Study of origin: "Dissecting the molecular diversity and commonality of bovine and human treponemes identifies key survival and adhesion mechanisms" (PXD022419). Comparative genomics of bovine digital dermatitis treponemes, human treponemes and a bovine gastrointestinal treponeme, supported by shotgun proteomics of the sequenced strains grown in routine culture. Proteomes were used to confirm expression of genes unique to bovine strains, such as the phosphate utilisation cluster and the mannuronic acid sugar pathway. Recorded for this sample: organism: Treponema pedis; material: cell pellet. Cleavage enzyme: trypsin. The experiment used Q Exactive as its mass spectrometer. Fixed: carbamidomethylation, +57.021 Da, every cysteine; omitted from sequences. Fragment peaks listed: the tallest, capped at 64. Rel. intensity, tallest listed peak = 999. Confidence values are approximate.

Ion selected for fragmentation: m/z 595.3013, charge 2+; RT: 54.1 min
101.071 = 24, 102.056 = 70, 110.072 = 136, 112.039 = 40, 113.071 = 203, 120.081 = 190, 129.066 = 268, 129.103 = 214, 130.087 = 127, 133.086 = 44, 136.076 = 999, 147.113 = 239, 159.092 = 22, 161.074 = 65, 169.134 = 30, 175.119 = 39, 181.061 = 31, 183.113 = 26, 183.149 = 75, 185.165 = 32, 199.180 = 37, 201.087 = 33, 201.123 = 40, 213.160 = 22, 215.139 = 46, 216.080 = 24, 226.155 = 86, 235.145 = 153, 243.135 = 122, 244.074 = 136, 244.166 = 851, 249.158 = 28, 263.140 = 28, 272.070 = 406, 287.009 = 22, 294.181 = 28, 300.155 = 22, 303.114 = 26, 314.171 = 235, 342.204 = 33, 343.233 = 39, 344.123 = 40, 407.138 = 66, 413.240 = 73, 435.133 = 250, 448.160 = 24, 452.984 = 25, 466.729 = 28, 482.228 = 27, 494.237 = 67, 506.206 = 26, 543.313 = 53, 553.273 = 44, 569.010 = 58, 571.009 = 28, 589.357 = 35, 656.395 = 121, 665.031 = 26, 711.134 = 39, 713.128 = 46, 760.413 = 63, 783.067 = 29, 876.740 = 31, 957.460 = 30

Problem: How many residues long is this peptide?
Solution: The peptide has 10 residues.

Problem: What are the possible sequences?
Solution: (pyro)-QCYVIEAVPK
Match confidence: very strong, 99%

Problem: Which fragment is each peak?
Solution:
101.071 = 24 Imm-Q, 102.056 = 70 Imm-E, 110.072 = 136 unassigned, 112.039 = 40 b1, 113.071 = 203 unassigned, 120.081 = 190 unassigned, 129.066 = 268 unassigned, 129.103 = 214 y1-18, 130.087 = 127 y1-17, 133.086 = 44 unassigned, 136.076 = 999 Imm-Y, 147.113 = 239 y1, 159.092 = 22 unassigned, 161.074 = 65 unassigned, 169.134 = 30 unassigned, 175.119 = 39 unassigned, 181.061 = 31 unassigned, 183.113 = 26 unassigned, 183.149 = 75 unassigned, 185.165 = 32 internal VI-28, 199.180 = 37 unassigned, 201.087 = 33 internal EA, 201.123 = 40 unassigned, 213.160 = 22 internal VI, 215.139 = 46 internal IE-28, 216.080 = 24 unassigned, 226.155 = 86 y2-18, 235.145 = 153 internal YV-28, 243.135 = 122 internal IE, 244.074 = 136 a2, 244.166 = 851 y2, 249.158 = 28 unassigned, 263.140 = 28 internal YV, 272.070 = 406 b2, 287.009 = 22 unassigned, 294.181 = 28 unassigned, 300.155 = 22 internal EAV, 303.114 = 26 unassigned, 314.171 = 235 internal IEA, 342.204 = 33 internal VIE, 343.233 = 39 y3, 344.123 = 40 unassigned, 407.138 = 66 a3, 413.240 = 73 internal VIEA, 435.133 = 250 b3, 448.160 = 24 unassigned, 452.984 = 25 unassigned, 466.729 = 28 unassigned, 482.228 = 27 unassigned, 494.237 = 67 unassigned, 506.206 = 26 unassigned, 543.313 = 53 y5, 553.273 = 44 unassigned, 569.010 = 58 unassigned, 571.009 = 28 unassigned, 589.357 = 35 unassigned, 656.395 = 121 y6, 665.031 = 26 unassigned, 711.134 = 39 unassigned, 713.128 = 46 unassigned, 760.413 = 63 unassigned, 783.067 = 29 unassigned, 876.740 = 31 unassigned, 957.460 = 30 unassigned

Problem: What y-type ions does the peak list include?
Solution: y1, y2, y3, y5 and y6.

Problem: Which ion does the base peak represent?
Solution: For m/z 136.076, the assignment is Imm-Y: the immonium ion of tyrosine.

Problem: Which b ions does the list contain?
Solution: b1, b2 and b3.